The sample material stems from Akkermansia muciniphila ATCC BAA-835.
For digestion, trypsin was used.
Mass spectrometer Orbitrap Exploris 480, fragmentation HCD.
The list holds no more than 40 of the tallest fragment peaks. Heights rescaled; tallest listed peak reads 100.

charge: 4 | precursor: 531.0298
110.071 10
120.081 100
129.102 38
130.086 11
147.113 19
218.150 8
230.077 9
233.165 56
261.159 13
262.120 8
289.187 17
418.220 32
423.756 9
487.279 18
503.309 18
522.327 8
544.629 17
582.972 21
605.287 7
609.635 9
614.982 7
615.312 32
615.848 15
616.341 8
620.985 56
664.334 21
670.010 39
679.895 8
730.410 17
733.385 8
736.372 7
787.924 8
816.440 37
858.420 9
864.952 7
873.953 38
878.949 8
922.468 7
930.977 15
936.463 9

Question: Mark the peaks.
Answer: imm. F = 120.081; y1-H2O = 129.102; y1-NH3 = 130.086; y1 = 147.113; y2 = 218.150; internal ND = 230.077; a2 = 233.165; b2 = 261.159; internal FN = 262.120; y3 = 289.187; y13^3+ = 487.279; y15^3+ = 544.629; y16^3+ = 582.972; y6 = 605.287; y11^2+ = 615.848; y17^3+ = 620.985; y18^3+ = 670.010; y12^2+ = 679.895; y13^2+ = 730.410; y7 = 733.385; y14^2+ = 787.924; y15^2+ = 816.440; y16-H2O^2+ = 864.952; y16^2+ = 873.953; y17-NH3^2+ = 922.468; y17^2+ = 930.977

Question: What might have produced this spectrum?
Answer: LFNDGDTKLRLDKNSDAAK
Match probability: 0.99

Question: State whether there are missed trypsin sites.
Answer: Cleavage was missed after K8, R10 and K13, for a total of 3.

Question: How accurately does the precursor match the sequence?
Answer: Calculated m/z 531.0288 implies an error of +1.8 ppm.